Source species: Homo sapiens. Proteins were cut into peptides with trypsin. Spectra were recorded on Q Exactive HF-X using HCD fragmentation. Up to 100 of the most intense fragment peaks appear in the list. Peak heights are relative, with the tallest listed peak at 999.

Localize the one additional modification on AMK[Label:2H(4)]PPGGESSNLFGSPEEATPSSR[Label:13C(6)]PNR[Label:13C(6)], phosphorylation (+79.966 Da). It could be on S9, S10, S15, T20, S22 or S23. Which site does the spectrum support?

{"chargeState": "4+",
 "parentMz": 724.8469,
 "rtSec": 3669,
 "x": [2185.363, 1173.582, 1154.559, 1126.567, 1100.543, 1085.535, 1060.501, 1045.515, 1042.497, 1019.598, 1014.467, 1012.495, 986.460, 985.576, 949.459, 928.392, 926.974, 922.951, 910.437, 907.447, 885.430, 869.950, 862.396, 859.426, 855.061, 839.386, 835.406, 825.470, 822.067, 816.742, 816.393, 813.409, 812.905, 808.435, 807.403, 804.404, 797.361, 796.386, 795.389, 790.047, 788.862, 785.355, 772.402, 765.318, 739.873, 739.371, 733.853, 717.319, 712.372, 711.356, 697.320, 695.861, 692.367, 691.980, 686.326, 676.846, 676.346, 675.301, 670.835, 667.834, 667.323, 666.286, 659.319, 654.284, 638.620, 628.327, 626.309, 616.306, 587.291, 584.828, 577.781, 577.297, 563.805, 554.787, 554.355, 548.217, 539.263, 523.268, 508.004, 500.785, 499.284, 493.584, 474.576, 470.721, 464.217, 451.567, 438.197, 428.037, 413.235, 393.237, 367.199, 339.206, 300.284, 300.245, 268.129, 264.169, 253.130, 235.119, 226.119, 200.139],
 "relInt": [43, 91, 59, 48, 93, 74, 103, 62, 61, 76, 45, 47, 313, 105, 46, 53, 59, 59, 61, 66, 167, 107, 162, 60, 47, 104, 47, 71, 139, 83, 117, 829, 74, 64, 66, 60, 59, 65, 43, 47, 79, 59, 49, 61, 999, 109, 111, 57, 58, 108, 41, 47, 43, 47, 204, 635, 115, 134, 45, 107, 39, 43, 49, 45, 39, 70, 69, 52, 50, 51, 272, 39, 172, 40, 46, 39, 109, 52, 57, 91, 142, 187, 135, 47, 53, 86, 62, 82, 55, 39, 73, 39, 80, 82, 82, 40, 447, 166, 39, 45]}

Ion evidence (y15 2+ at 862.396, b11 at 1060.501 and b12 at 1173.582) fits S15, not S10. Evidence: y9 2+ at 499.284, y10 2+ at 563.805 and y12 2+ at 676.846. Fits S15. Does not fit T20. The signal assigned to y15 2+ at 862.396, b11 at 1060.501 and b12 at 1173.582 is compatible with S15 and not with S9. S15 is the site: AMK[Label:2H(4)]PPGGESSNLFGS[Phospho]PEEATPSSR[Label:13C(6)]PNR[Label:13C(6)].

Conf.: 99%
Annotated peaks: int(MK[Label:2H(4)]) at 264.169; y7 2+ at 413.235; int(PPGGE) at 438.197; y12 3+ at 451.567; y9 2+ at 499.284; y4 at 554.355; y10 2+ at 563.805; b12 2+ at 587.291; y11 2+ at 628.327; y12-H2O 2+ at 667.834; y12 2+ at 676.846; y13-H3PO4 2+ at 711.356; y14-H3PO4 2+ at 739.873; b8 at 772.402; y14 2+ at 788.862; y7-NH3 at 808.435; y15-H3PO4 2+ at 813.409; y7 at 825.470; b9 at 859.426; y15 2+ at 862.396; y16-H3PO4 2+ at 869.950; y16-NH3 2+ at 910.437; y17-H3PO4 2+ at 926.974; b11-H2O at 1042.497; b11 at 1060.501; b12 at 1173.582